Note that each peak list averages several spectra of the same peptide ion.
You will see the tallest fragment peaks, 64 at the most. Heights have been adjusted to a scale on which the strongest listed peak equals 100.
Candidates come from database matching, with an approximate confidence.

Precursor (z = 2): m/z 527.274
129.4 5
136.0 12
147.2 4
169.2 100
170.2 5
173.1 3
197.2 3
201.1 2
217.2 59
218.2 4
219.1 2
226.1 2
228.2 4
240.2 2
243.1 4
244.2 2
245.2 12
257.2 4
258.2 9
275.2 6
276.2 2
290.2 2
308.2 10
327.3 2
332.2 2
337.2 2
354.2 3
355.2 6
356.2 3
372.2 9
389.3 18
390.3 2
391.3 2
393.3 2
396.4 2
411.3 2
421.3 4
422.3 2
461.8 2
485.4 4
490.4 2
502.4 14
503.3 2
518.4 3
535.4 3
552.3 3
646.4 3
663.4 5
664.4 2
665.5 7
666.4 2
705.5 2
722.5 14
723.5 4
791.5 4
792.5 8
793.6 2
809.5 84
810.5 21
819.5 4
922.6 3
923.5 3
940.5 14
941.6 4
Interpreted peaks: 147.2 (y_1), 275.2 (y_2), 502.4 (y_4), 722.5 (y_6), 809.5 (y_7), 940.5 (y_8), 245.2 (b_2), 552.3 (b_5), 257.2 (y_2-H2O), 258.2 (y_2-NH3), 485.4 (y_4-NH3), 791.5 (y_7-H2O), 792.5 (y_7-NH3), 922.6 (y_8-H2O), 217.2 (a_2), 372.2 (y_3-NH3 or b_4-NH3), 389.3 (y_3 or b_4), 518.4 (parent-H2O(2+)), 136.0 (imm Y), 503.3 (y_4 13C), 723.5 (y_6 13C), 793.6 (y_7-NH3 13C), 810.5 (y_7 13C), 941.6 (y_8 13C)
ID: LMSGYLNQK - secure
Modified residues: none
Theoretical neutral mass: 1052.5325 Da
Explained intensity: 59%
Stretches of unproven order: G4-Y5, L6-N7

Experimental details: Material from Zea mays was analysed. The technique used to fragment the peptides was HCD. MS2 resolution: low (0.5 m/z tolerance).